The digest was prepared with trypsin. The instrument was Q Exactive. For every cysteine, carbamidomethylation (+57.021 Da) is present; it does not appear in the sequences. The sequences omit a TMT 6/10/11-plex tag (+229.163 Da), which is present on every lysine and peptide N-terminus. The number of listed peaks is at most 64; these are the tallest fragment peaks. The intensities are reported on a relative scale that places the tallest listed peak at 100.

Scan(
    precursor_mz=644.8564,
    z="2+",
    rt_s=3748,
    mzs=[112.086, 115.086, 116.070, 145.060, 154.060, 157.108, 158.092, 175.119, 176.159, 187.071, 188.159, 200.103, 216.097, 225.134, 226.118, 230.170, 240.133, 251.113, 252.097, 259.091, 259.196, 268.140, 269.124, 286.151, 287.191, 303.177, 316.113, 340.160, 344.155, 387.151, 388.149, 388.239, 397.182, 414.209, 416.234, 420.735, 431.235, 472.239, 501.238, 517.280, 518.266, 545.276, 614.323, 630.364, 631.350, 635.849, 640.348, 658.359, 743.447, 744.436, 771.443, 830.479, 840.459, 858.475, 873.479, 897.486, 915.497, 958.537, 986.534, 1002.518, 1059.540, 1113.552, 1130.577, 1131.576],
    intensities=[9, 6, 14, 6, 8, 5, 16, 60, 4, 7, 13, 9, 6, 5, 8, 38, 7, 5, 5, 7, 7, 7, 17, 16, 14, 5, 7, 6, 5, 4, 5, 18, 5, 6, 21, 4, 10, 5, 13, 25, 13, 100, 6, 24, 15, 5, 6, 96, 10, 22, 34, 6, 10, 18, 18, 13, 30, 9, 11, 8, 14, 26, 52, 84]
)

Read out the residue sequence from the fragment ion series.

The neutral mass is 1287.698 Da for the 2+ precursor at m/z 644.8564.

y series, C-terminal residue first, counted from water plus a proton (19.018):
y1 175.119: +156.101 = R
y2 303.177: +128.058 = Q
y? 431.235: +128.058 = a mass that would fit Q, or A + G
y? 518.266: +87.031 = S
y? 631.350: +113.084 = L/I
y? 744.436: +113.086 = L/I
y? 873.479: +129.043 = E
y? 1002.518: +129.039 = E
MH+ exceeds the last y ion by 286.19, corresponding to G with the terminal +229.16

Reading the b ions from the N-terminus, with a proton (1.007) as the start:
b1 287.191: +286.184 = G with the terminal +229.16
b2 416.234: +129.043 = E
b3 545.276: +129.042 = E
b4 658.359: +113.083 = L/I
b5 771.443: +113.084 = L/I
b6 858.475: +87.032 = S
b7 915.497: +57.022 = G
b8 986.534: +71.037 = A
Last b -> MH+ - H2O (whole peptide): 284.16 = a mass that would fit Q + R

Result: GEEILSGAQR, 1287.699 Da (calculated). Telling L from I takes more than these masses.

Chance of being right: 0.99
Matched peaks: 112.086 -> immonium R-NH3, 145.060 -> int SG, 157.108 -> y1-H2O, 158.092 -> y1-NH3, 175.119 -> y1, 200.103 -> int AQ, 216.097 -> int SGA, 230.170 -> cleaved tag, 259.091 -> int EE, 259.196 -> a1, 286.151 -> y2-NH3, 287.191 -> b1, 303.177 -> y2, 344.155 -> int SGAQ, 388.239 -> a2, 414.209 -> y4-NH3, 416.234 -> b2, 431.235 -> y4, 501.238 -> y5-NH3, 517.280 -> a3, 518.266 -> y5, 545.276 -> b3, 614.323 -> y6-NH3, 630.364 -> a4, 631.350 -> y6, 635.849 -> precursor-H2O 2+, 640.348 -> b4-H2O, 658.359 -> b4, 743.447 -> a5, 744.436 -> y7, 771.443 -> b5, 830.479 -> a6, 840.459 -> b6-H2O, 858.475 -> b6, 873.479 -> y8, 897.486 -> b7-H2O, 915.497 -> b7, 958.537 -> a8, 986.534 -> b8, 1002.518 -> y9